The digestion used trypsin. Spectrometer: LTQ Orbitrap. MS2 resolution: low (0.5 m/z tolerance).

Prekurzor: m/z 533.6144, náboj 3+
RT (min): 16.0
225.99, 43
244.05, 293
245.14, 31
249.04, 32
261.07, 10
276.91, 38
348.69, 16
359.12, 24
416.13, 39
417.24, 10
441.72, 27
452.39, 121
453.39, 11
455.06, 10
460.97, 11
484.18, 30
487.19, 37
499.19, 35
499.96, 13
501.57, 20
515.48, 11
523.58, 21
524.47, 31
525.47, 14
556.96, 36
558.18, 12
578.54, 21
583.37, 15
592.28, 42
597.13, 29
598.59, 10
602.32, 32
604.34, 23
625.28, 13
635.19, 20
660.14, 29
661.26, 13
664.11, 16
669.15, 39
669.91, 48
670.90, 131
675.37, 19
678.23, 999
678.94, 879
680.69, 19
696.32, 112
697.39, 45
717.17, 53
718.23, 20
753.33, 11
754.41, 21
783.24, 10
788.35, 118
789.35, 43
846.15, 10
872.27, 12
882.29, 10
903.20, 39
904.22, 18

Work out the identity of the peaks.
244.05 y2; 416.13 y4; 487.19 y5; 717.17 y7; 903.20 y9; 452.39 y9++; 484.18 b4; 696.32 b6; 441.72 b8++; 499.19 b9++; 592.28 b11++; 678.23 b13++; 670.90 y13-NH3++; 417.24 y4 isotope; 697.39 b6 isotope; 718.23 y7 isotope; 904.22 y9 isotope

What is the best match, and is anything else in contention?
IKLELVGEDDAGDPK - very strong, 99%

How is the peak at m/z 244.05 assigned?
m/z 244.05 is labelled y2, which refers to the last 2 residues (PK), charge 1+.

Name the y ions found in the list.
y2, y4, y5, y7 and y9.

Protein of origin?
Branched-chain amino acid ABC transporter substrate-binding protein (C0Q88_17500, A0A2N4TNV7, Ralstonia pickettii), residues 94 to 108; number of other genes with the same peptide: 2.

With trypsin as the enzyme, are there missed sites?
1, on the C-terminal side of K2.